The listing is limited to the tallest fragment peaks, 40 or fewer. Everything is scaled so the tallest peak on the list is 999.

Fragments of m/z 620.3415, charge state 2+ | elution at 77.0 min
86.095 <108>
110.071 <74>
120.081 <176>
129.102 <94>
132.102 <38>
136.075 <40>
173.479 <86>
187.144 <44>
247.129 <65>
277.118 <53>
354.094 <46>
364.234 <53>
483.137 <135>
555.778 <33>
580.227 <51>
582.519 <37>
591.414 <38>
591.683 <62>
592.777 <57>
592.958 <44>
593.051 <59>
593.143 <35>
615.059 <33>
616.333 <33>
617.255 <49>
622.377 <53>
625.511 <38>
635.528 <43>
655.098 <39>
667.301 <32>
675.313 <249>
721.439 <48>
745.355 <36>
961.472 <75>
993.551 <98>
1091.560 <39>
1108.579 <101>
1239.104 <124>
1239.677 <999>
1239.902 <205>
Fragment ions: {"132.102": "y1 +L", "247.129": "y2 +D", "364.234": "b3 +LLH", "721.439": "b6 +PIF", "993.551": "b9 +SGQ", "1108.579": "b10 +D", "1091.560": "b10-NH3", "1239.677": "precursor", "86.095": "imm(L/I)", "110.071": "imm(H)", "120.081": "imm(F)"}
Proposed sequence: LLHPIFSGQDL (90%)
PTMs: none
Molecular formula: C58H90N14O16
Mass error: +2.0 ppm
Backbone bonds with an ion: 4 of 10
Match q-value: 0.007
Taxon: Homo sapiens

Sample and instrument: In terms of species, the sample is from Homo sapiens. Conditions of this sample: run type: fraction series; strain: SK-N-MC expressing HLA-A*02:01; material: cells; health: Ewing sarcoma; treatment: untreated; extract: HLA class I peptides (bb7.2 immunoprecipitation); fraction: 9. No protease step here; the peptides were measured undigested. Instrument for these spectra: Orbitrap Fusion.